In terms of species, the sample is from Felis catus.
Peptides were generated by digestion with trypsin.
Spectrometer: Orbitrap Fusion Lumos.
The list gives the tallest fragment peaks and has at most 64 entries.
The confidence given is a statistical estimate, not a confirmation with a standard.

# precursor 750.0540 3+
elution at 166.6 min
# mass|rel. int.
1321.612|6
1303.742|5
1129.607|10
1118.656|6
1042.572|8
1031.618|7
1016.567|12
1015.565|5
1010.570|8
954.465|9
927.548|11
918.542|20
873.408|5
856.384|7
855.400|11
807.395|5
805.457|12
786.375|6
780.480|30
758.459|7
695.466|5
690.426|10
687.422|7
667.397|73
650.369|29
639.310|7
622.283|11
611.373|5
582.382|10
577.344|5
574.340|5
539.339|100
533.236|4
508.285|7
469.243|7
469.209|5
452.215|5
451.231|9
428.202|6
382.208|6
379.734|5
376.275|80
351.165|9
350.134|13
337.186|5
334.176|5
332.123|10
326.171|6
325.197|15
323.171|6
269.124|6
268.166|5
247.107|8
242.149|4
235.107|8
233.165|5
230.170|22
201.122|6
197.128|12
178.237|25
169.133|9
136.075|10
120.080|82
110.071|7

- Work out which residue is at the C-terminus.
  Lysine [K].

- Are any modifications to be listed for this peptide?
  Yes, list a TMT 6/10/11-plex tag on K18.

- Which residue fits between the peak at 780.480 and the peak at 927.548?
  It works out to 147.068, which fits phenylalanine (F) (residue mass 147.068).

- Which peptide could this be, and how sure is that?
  {"NGPVEAAFSVFSDFLQYK[TMT6plex]": "99%"}

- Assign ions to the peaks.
  Imm-F (120.080), Imm-Y (136.075), int. PV-CO (169.133), int. PV (197.128), cleaved tag (230.170), int. FS (235.107), int. LQ (242.149), b3 (269.124), int. PVE (326.171), int. FSD-H2O (332.123), int. FSV (334.176), int. FSD (350.134), b4-NH3 (351.165), y1 (376.275), y2 (539.339), b7-NH3 (622.283), b7 (639.310), y3-NH3 (650.369), y3 (667.397), y4 (780.480), b8 (786.375), b9-H2O (855.400), b9-NH3 (856.384), b9 (873.408), y5 (927.548), b10-H2O (954.465), y6 (1042.572), y7 (1129.607), b13 (1321.612)

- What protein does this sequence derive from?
  Cathepsin B (CTSB, A0ABI7WT34), residues 246 to 263.

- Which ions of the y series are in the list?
  y1, y2, y3, y4, y5, y6 and y7.

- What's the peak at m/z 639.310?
  The ion observed at m/z 639.310 is b7. It represents the first 7 residues (NGPVEAA), charge 1+.

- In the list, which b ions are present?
  b3, b7, b8, b9 and b13.